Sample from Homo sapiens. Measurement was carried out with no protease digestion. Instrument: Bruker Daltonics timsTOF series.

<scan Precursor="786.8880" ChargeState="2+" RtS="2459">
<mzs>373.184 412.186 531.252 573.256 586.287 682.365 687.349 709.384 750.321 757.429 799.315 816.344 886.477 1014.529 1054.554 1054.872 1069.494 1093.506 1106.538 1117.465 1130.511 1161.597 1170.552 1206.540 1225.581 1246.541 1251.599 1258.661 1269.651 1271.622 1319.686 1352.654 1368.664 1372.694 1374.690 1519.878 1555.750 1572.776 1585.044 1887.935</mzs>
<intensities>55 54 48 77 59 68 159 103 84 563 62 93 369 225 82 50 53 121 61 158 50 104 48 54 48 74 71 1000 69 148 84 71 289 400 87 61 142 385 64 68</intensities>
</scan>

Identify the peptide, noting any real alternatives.
AENPFQEPRTVVW
Confidence: 99%

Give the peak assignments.
373.184 internal PFQ; 412.186 b4; 757.429 y6; 799.315 b7-NH3; 816.344 b7; 886.477 y7; 1014.529 y8; 1069.494 b9; 1161.597 y9; 1170.552 b10; 1251.599 b11-H2O; 1258.661 y10; 1368.664 b12; 1372.694 y11; 1572.776 precursor

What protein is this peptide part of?
AP-5 complex subunit sigma-1 (AP5S1, Q9NUS5), residues 102 to 114.

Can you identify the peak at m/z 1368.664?
The ion b12 accounts for m/z 1368.664: the first 12 residues (AENPFQEPRTVV), charge 1+.